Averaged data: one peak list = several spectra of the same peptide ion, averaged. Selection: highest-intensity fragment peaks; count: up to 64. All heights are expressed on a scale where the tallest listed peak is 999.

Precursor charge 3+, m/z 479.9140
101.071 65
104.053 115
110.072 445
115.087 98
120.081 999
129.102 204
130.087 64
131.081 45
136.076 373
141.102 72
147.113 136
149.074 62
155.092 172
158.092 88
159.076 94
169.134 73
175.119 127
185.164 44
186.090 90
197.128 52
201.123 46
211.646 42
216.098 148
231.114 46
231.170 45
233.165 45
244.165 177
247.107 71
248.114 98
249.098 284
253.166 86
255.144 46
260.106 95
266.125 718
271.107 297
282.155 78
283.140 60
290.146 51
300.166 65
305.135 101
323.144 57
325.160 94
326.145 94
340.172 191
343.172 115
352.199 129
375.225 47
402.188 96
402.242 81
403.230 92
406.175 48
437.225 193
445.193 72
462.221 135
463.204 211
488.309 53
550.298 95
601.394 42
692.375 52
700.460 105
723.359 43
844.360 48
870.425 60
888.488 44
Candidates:
  TGGAPALFAYHPHV, probability 90%
Formula: C68H96N18O17
Calculated monoisotopic mass: 1436.7201 Da
From protein: D-cysteine desulfhydrase (dcyD, P76316)
Position in protein: 315-328
Organism: Escherichia coli
Identified fragments: imm F = 120.081, imm H = 110.072, imm Y = 136.076, b(3) = 216.098, y(3) = 352.199, b(7)-H2O = 550.298, b(2) = 159.076, int. ALFA = 403.230, int. GGA = 186.090, y(7) = 870.425, int. GGAP = 283.140, y(2) = 255.144, a(2) = 131.081, y(6) = 723.359

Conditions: The origin of the sample is Escherichia coli. Ions fragmented via HCD.